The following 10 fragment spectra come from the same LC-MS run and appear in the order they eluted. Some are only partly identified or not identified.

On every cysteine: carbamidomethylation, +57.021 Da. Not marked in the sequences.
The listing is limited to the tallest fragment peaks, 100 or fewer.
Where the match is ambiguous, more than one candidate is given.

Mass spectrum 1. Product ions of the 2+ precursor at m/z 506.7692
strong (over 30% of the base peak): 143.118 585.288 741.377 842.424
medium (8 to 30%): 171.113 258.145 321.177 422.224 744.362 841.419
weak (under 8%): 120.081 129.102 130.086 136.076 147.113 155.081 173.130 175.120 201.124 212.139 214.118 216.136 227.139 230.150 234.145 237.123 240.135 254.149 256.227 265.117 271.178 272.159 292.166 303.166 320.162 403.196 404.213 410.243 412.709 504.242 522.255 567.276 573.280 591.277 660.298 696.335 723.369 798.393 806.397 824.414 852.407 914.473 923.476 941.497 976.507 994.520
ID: AVTK(+27.99)YTSSK
Estimated confidence: 90%
Also possible: none
Explained intensity: 87%; Backbone bonds with an ion: 8 of 8; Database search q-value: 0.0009
Explained peaks: y7 842.424, a2 143.118, y5 585.288, y6 741.377, b2 171.113, y4 422.224, int. TK(+27.99) 258.145, y3 321.177, y1-H2O 129.102, y7-H2O 824.414, y8-H2O 923.476, y2 234.145, y1 147.113, y8 941.497, y5-H2O 567.276, int. TK(+27.99)-H2O 240.135, y1-NH3 130.086, int. TK(+27.99)YT 522.255, b3 272.159, int. YT 265.117, int. VT 201.124, immonium Y 136.076, int. K(+27.99)Y 320.162, int. VT-CO 173.130, int. YT-CO 237.123, y4-H2O 404.213, y6-H2O 723.369, y2-H2O 216.136, b4-H2O 410.243, b3-H2O 254.149, y7-H2O 2+ 412.709, int. K(+27.99)Y-CO 292.166, y3-H2O 303.166, int. TK(+27.99)-CO 230.150

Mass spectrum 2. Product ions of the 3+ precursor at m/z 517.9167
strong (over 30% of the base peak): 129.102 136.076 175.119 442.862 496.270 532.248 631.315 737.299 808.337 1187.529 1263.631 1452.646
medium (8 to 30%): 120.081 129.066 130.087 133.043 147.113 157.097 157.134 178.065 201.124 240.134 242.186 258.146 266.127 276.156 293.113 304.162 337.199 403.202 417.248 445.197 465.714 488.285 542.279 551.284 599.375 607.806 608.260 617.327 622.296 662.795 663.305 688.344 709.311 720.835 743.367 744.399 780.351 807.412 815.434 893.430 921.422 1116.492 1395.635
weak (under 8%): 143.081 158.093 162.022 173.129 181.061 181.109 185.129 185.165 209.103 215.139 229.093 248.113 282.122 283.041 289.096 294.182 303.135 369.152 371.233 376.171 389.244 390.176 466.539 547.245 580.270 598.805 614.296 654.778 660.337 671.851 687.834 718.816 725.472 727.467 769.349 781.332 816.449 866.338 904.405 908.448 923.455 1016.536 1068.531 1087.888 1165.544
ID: RCQYEALVENNR
Estimated confidence: 99%
Also possible: none
Explained intensity: 34%; Backbone bonds with an ion: 9 of 11; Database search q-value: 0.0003; Species: Homo sapiens
Explained peaks: y4 532.248, b6 808.337, y5 631.315, immonium Y 136.076, y1 175.119, b5 737.299, y6 744.399, b7 921.422, y3 403.202, b3 445.197, immonium C(cam) 133.043, b4 608.260, y7 815.434, a7 893.430, y11 1395.635, a5 709.311, y1-NH3 158.093, y5-NH3 614.296, b7-NH3 904.405, b5 2+ 369.152

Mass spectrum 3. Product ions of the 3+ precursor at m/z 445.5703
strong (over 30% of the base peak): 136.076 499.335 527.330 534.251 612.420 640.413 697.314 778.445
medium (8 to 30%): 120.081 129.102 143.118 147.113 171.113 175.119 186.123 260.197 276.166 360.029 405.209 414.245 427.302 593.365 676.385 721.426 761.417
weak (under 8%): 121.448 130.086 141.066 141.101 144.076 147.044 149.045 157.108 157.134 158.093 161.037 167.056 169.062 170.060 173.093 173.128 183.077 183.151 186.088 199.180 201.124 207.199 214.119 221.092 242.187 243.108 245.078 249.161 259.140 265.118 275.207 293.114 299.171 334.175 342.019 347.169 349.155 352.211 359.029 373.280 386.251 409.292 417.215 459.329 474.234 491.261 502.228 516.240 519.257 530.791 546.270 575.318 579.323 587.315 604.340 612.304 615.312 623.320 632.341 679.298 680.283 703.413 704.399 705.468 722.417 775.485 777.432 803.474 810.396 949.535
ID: ANAEN(+0.98)EFVALKK
Estimated confidence: 60%
Also possible: none
Explained peaks: y1 147.113, y1-H2O 129.102, immonium F 120.081, a2 158.093, y1-NH3 130.086, b2 186.088, y11 2+ 632.341, y11-H2O 2+ 623.320, y10 2+ 575.318, y4 459.329, y6 705.468, b2-NH3 169.062, y9-H2O 2+ 530.791, y8 949.535, y2 275.207

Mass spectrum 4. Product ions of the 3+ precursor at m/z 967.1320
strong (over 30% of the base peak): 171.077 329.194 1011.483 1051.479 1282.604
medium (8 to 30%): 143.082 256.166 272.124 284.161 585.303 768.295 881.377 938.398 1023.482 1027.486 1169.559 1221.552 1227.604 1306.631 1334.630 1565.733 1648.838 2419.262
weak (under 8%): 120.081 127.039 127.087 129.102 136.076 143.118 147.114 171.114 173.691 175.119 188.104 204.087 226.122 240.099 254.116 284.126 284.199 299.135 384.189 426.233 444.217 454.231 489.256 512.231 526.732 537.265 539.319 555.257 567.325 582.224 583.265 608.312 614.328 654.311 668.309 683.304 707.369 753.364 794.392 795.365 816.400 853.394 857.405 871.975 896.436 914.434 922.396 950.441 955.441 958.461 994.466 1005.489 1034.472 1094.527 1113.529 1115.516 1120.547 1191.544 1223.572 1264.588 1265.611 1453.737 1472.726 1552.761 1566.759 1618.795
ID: GNSGEHGEIGLP(+15.99)GLP(+15.99)GLP(+15.99)GTPGNEGLDGPR
Estimated confidence: 75%
Also possible: none
Explained peaks: y13 1282.604, y10 1011.483, b11 1051.479, y3 329.194, int. P(+15.99)G 171.077, b13 1221.552, b14 1334.630, y16 1565.733, int. GLP(+15.99) 284.161, a11 1023.482, b10 938.398, b8 768.295, b9 881.377, int. P(+15.99)G-CO 143.082, y12 1169.559, int. P(+15.99)GT 272.124, y9 914.434, y13-H2O 1264.588, y1 175.119, y11-H2O 1094.527, int. P(+15.99)GLP(+15.99)G 454.231, y8 857.405, y6 614.328, y4 444.217, y10-NH3 994.466, b11-NH3 1034.472, int. IGL 284.199, b6 582.224, y9-H2O 896.436, int. IG-CO 143.118, int. IG 171.114, int. P(+15.99)GT-H2O 254.116

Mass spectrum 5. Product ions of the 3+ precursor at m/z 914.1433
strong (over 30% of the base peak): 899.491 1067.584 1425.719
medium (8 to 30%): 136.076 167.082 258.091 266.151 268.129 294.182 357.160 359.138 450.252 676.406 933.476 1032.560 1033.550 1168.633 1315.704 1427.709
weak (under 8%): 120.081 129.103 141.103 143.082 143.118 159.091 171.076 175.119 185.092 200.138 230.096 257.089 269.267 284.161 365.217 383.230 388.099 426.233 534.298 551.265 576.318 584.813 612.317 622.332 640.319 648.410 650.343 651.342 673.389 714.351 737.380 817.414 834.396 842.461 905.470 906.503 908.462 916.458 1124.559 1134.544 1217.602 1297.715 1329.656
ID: VPSVPPVPCVPSVPCTPAPQ(+0.98)VGTQIR
Estimated confidence: 70%
Also possible: VPSVPPVPCVPSVPCTPAPQVGTQ(+0.98)IR (15%)
Species: Homo sapiens
Explained peaks (best match): y10 1067.584, y13 1425.719, y8 899.491, b13 1315.704, b7 676.406, b9 933.476, y11 1168.633, int. PC 258.091, int. PCT 359.138, b10 1032.560, int. PS-H2O 167.082, y8 2+ 450.252, int. VPP 294.182, int. VPC 357.160, b3-H2O 266.151, y11-NH3 2+ 576.318, int. PC-CO 230.096, y1 175.119, int. PS 185.092, y10 2+ 534.298, int. PPVPC 551.265, b3 284.161, precursor-NH3 3+ 908.462, b13-H2O 1297.715, b4 383.230, b4-H2O 365.217, y6 673.389, y11 2+ 584.813, a7 648.410

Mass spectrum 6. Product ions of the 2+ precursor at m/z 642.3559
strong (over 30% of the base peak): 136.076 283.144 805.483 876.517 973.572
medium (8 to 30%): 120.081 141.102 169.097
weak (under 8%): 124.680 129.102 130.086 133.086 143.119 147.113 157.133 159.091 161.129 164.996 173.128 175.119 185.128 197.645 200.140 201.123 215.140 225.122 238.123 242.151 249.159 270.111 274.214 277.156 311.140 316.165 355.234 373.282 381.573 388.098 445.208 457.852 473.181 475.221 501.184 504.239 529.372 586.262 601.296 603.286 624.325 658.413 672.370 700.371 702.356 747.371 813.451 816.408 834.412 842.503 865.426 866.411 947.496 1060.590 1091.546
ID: YFPAFEK(+42.01)VLK
Estimated confidence: 90%
Also possible: none
Explained intensity: 74%; Backbone bonds with an ion: 6 of 9; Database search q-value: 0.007
Explained peaks: y8 973.572, immonium Y 136.076, y6 805.483, y7 876.517, a2 283.144, immonium F 120.081, int. PA 169.097, int. PA-CO 141.102, y5 658.413, y1-H2O 129.102, y4 529.372, b2 311.140, y1 147.113, y1-NH3 130.086, immonium K(ac) 143.119, int. FPA 316.165, int. PAFE 445.208

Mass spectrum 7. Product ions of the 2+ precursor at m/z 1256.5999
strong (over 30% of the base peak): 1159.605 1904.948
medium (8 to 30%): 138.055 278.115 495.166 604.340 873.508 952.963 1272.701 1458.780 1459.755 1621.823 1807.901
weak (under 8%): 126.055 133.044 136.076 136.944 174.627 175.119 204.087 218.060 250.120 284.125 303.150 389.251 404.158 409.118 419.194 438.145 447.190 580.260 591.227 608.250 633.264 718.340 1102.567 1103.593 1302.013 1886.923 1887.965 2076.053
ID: NYCGLPGEYWLGNDK(+27.99)ISQLTR
Estimated confidence: 90%
Also possible: none
Explained intensity: 75%; Backbone bonds with an ion: 13 of 20; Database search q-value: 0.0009; Species: Homo sapiens
Explained peaks: y16 1904.948, y10 1159.605, y13 1621.823, y12 1458.780, y11 1272.701, b4 495.166, y5 604.340, b2 278.115, y7 873.508, y15 1807.901, a2 250.120, immonium Y 136.076, int. PGE 284.125, y1 175.119, int. CG 218.060, b3 438.145, b5 608.250, y3 389.251, int. PGEY 447.190, int. PGEYW 633.264, b5-NH3 591.227, y16-H2O 1886.923, immonium C(cam) 133.044

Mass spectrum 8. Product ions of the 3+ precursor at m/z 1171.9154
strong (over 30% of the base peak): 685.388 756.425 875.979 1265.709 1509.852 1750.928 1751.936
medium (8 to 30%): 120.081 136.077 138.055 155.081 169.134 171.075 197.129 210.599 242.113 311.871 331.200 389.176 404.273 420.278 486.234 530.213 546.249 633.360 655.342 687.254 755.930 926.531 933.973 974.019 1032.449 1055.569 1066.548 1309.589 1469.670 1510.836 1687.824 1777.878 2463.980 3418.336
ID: EEGPYEVEVTYDGVPVPGSPFPLEAVAPTK(+27.99)PSK
Estimated confidence: 35%
Also possible: none
Explained peaks: y17 13C 1751.936, y12 1265.709, y17 2+ 875.979, y6 685.388, y17 1750.928, y7 756.425, y14 1509.852, int. PGS 242.113, y3 331.200, b9 1032.449, int. VP-CO 169.134, y12 2+ 633.360, y19 2+ 974.019, y10 1055.569, b6-H2O 687.254, int. PGSPF 486.234, immonium F 120.081, int. PFPLEA 655.342, y9 926.531, immonium Y 136.077, int. GP 155.081, int. VP 197.129

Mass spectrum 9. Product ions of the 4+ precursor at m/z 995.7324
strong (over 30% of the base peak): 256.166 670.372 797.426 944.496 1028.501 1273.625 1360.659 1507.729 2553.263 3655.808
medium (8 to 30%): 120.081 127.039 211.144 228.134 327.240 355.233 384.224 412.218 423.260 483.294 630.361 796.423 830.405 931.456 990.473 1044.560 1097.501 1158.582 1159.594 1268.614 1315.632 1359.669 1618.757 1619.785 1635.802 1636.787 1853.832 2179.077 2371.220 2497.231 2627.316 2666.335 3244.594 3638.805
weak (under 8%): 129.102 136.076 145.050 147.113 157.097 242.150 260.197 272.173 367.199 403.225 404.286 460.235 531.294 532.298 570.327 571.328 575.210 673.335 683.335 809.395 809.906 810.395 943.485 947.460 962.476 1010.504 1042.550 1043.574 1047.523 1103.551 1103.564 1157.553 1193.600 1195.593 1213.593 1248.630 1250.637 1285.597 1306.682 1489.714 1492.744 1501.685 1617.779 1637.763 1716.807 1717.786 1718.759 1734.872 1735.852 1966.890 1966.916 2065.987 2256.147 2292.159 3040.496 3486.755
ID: not identified

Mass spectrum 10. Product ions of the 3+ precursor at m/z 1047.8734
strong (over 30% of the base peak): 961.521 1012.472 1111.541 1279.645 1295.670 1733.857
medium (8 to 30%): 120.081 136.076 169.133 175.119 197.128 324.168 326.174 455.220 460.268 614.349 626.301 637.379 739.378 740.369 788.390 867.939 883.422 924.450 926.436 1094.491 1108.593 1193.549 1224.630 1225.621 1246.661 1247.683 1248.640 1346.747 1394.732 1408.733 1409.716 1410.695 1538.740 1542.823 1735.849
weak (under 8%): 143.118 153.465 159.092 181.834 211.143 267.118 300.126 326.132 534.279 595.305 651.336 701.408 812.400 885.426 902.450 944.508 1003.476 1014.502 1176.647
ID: SVHPYEVAEVIALPVEQ(+0.98)GNFPYLQWVR
Estimated confidence: 40%
Also possible: none
Explained peaks: b9 1012.472, y7 961.521, y14 1733.857, b10 1111.541, b12 1295.670, y10 1279.645, y24 2+ 1409.716, b13 1408.733, y8 1108.593, immonium F 120.081, int. PV-CO 169.133, b11 1224.630, int. PV 197.128, y1 175.119, immonium Y 136.076, y3 460.268, b8 883.422, b3 324.168, immonium W 159.092, int. LP 211.143, y7-NH3 944.508, b7 812.400, y5 701.408

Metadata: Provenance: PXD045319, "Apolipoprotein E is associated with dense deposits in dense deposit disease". Sample species: Homo sapiens. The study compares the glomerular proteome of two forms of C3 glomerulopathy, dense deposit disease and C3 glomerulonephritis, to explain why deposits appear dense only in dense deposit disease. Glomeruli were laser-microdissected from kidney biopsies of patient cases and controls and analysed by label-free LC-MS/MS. Sample details: material: laser-microdissected glomeruli (FFPE kidney biopsy). Proteins were cut into peptides with trypsin.